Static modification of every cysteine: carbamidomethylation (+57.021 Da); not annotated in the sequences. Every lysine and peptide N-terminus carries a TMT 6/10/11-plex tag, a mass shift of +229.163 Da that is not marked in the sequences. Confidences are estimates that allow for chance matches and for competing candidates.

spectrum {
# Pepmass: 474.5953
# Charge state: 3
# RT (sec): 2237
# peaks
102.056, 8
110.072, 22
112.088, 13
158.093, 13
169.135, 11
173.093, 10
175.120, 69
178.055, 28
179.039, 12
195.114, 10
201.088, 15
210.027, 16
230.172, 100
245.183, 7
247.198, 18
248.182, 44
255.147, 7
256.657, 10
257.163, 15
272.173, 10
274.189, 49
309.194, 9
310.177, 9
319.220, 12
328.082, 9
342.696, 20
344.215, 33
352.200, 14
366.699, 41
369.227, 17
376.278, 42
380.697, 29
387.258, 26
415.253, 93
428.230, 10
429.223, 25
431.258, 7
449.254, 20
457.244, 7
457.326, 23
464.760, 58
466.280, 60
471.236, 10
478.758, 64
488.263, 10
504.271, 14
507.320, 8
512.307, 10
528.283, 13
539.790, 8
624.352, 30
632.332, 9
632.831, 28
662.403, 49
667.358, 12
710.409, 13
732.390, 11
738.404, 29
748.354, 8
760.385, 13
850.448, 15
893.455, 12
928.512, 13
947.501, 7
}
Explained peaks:
175.120	y1 +R
272.173	y2 +P
369.227	y3 +P
466.280	y4 +P
662.403	y6 +PV
504.271	y9^2+ +PPE[Cation:Na]
539.790	y10^2+ +A
344.215	b1 +N
415.253	b2 +A
512.307	b3 +P
760.385	b5 +PE[Cation:Na]
158.093	y1-NH3
255.147	y2-NH3
352.200	y3-NH3
449.254	y4-NH3
893.455	y8-NH3
387.258	a2
732.390	a5
112.088	imm. R-NH3
230.172	cleaved tag
Peptide matches:
#1 NAPPEPVPPPR and a sodium ion in place of a proton (+21.982 Da), position not fixed by the fragments | 0.90
Neutral mass: 1420.764 Da

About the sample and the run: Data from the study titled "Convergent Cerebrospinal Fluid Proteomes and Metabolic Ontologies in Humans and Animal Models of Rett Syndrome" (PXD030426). Species in the dataset: Homo sapiens and Rattus norvegicus. The study compares proteomes of wild type and Mecp2 knockout rat cortex, hippocampus and cerebrospinal fluid at postnatal day 25, cerebrospinal fluid of Rett syndrome patients before and after recombinant IGF-1 treatment, and LUHMES neurons carrying Mecp2 knockout or disease-associated point mutations. Tissue and cell samples were TMT-labelled; cerebrospinal fluid was measured label-free. Only two TMT pooled runs are deposited here. Tissue lysed in 8 M urea Tris buffer with protease and phosphatase inhibitors, trypsin digested overnight, TMT labelled and pooled; analysed on Orbitrap Fusion Lumos. Enzymatic digestion was performed using trypsin. Mass spectrometer: Orbitrap Fusion Lumos. Fragmentation method: HCD.